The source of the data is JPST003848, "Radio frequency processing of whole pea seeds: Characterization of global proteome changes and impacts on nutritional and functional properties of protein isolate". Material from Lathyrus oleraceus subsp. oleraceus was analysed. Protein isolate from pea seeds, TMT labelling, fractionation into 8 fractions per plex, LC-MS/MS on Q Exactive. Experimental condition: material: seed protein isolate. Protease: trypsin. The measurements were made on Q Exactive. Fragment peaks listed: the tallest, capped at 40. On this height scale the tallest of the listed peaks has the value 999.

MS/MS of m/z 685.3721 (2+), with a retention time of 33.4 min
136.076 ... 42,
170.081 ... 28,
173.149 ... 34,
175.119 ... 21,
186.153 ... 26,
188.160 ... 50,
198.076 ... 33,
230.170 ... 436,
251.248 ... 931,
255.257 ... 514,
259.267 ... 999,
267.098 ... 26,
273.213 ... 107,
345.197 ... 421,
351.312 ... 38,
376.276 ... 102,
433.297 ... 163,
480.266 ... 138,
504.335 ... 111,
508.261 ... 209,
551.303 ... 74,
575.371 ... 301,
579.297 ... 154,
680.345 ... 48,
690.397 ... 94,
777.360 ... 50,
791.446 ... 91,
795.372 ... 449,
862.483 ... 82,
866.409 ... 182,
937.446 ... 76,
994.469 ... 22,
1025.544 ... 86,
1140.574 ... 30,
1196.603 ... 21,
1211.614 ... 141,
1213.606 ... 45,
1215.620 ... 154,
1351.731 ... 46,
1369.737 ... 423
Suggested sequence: [TMT6plex]-DYATDAAGK[TMT6plex]
Confidence: very high
Modified residues: a TMT 6/10/11-plex tag on the N-terminus and a TMT 6/10/11-plex tag on K9
Chemical formula: C54[13C]8H98N12[15N]2O20
Monoisotopic mass: 1368.7291 Da
Share of listed intensity explained: 54%
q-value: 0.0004
Measured neutral mass: 1368.730 Da
Ion assignments: 136.076 [Imm-Y], 230.170 [tag ion], 345.197 [b1], 376.276 [y1], 433.297 [y2], 480.266 [a2], 504.335 [y3], 508.261 [b2], 551.303 [a3], 575.371 [y4], 579.297 [b3], 680.345 [b4], 690.397 [y5], 777.360 [b5-H2O], 791.446 [y6], 795.372 [b5], 862.483 [y7], 866.409 [b6], 937.446 [b7], 994.469 [b8], 1025.544 [y8], 1369.737 [p]